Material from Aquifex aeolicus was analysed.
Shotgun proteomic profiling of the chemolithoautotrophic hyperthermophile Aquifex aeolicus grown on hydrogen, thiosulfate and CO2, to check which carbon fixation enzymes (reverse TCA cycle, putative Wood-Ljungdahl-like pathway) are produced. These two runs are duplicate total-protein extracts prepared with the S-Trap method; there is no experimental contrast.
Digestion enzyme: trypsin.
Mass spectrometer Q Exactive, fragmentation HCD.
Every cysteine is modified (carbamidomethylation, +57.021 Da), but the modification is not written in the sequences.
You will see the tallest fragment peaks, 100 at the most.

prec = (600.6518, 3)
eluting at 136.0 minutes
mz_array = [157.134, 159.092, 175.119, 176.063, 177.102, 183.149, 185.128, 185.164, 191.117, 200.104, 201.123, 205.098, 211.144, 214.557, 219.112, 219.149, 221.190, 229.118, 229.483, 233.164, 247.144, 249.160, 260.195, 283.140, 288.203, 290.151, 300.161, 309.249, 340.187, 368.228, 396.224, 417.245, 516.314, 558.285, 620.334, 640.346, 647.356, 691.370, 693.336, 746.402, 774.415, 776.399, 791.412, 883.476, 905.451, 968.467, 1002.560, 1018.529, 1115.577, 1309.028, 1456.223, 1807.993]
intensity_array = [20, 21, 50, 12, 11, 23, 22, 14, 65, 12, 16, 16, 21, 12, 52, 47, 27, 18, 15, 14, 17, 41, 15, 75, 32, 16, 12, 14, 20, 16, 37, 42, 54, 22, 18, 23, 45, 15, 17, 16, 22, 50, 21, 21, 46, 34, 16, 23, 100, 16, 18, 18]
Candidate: AFAPGQIPLEEMVELR [0.99]
Theoretical neutral mass: 1798.9288 Da | Error: +2.7 ppm | From protein: 3-dehydroquinate dehydratase (aroD, O66440) | Stretches of unproven order: A1-F2, P4-I7
Fragment matches:
- 175.119: y1
- 288.203: y2
- 417.245: y3
- 516.314: y4
- 647.356: y5
- 776.399: y6
- 905.451: y7
- 1018.529: y8
- 1115.577: y9
- 558.285: y9^2+
- 791.412: y14^2+
- 219.112: b2
- 290.151: b3
- 191.117: a2
- 183.149: int IP-28
- 201.123: int VE-28
- 211.144: int IP
- 229.118: int VE
- 283.140: int PGQ
- 340.187: int PLE
- 396.224: int PGQI